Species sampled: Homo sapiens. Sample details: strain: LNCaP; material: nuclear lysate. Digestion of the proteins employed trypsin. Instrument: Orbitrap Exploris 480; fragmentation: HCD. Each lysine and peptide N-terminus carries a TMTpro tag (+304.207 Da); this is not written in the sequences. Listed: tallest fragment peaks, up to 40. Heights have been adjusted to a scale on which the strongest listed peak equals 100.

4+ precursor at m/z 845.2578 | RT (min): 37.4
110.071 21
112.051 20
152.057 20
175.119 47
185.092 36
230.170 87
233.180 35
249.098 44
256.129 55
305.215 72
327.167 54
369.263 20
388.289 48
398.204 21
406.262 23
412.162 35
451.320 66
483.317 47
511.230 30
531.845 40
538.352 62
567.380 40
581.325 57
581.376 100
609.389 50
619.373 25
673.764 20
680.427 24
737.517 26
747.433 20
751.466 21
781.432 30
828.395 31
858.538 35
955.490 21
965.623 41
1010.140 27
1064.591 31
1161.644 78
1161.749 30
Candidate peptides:
1. KVEPVPVTKQPTPPSEAAASK [99%]
Chemical formula: C128[13C]28H261N29[15N]8O43
Precursor error: -1.6 ppm
Intensity explained: 59%
Protein match: Kinectin (KTN1, Q86UP2)
Protein positions: 142-162
Protein's organism: Homo sapiens
Stretches of unproven order: V2-E3, P6-Q10, P11-T12, P14-E16
Assignments:
- 185.092: int PS
- 305.215: whole tag
- 327.167: int QPT
- 369.263: b1++
- 451.320: y1
- 483.317: b3++
- 531.845: b4++
- 538.352: y2
- 581.325: y9++
- 581.376: b5++
- 609.389: y3
- 673.764: b10+++
- 680.427: y4
- 737.517: b1
- 751.466: y5
- 858.538: int PVTKQ
- 965.623: b3
- 1010.140: b10++
- 1064.591: y8
- 1161.644: y9
- 1161.749: b5